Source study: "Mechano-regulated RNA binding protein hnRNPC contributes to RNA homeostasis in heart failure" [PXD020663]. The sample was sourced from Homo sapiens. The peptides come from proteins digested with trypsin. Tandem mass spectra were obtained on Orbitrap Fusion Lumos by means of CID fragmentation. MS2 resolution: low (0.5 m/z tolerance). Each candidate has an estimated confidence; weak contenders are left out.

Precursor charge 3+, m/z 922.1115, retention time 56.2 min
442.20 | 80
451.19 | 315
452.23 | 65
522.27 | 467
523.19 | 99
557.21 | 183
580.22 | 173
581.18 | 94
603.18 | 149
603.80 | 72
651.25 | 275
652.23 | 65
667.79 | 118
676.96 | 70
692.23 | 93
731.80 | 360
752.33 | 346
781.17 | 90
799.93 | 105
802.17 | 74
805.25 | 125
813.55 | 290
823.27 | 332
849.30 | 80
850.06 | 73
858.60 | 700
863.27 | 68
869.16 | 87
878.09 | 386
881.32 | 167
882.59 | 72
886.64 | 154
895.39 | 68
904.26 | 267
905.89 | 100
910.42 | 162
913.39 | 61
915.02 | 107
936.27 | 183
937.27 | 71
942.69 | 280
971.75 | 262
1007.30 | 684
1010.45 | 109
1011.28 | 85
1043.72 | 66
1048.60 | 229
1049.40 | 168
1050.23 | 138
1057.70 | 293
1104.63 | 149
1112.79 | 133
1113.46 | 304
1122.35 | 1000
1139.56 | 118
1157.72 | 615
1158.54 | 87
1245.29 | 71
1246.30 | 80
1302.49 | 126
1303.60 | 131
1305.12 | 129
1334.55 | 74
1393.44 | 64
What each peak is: 451.19 -> y1 +K(+304.21); 522.27 -> y2 +A; 651.25 -> y3 +E; 752.33 -> y4 +T; 881.32 -> y5 +E; 1010.45 -> y6 +E; 1139.56 -> y7 +E; 1302.49 -> y8 +Y; 858.60 -> y11^2 +REQ; 915.02 -> y12^2 +L; 971.75 -> y13^2 +L; 1104.63 -> y15^2 +C(+47.98)D; 442.20 -> b1 +(+304.21)-H; 557.21 -> b2 +D; 823.27 -> b4 +C(+47.98)D; 936.27 -> b5 +L; 603.18 -> b7^2 +LR; 1334.55 -> b8 +E; 667.79 -> b8^2; 731.80 -> b9^2 +Q; 813.55 -> b10^2 +Y; 878.09 -> b11^2 +E; 942.69 -> b12^2 +E; 1007.30 -> b13^2 +E; 1057.70 -> b14^2 +T; 1122.35 -> b15^2 +E; 1157.72 -> b16^2 +A; 849.30 -> y11-H2O^2; 905.89 -> y12-H2O^2; 805.25 -> b4-H2O; 1048.60 -> b14-H2O^2; 452.23 -> y1 iso1; 523.19 -> y2 iso1; 937.27 -> b5 iso1; 1011.28 -> y6 iso1
Putative peptide: (+304.21)-HDC(+47.98)DLLREQYEEETEAK(+304.21)
Probability: 85%
Chemical formula: C103[13C]14H184N26[15N]4O44S | Calculated monoisotopic mass: 2763.3154 Da | Mass error: -1.0 ppm | Matched intensity: 74% | Cleavages seen: 15 of 16 | Precursor neutral mass: 2763.313 Da | Residues whose order the peaks leave open: C3-D4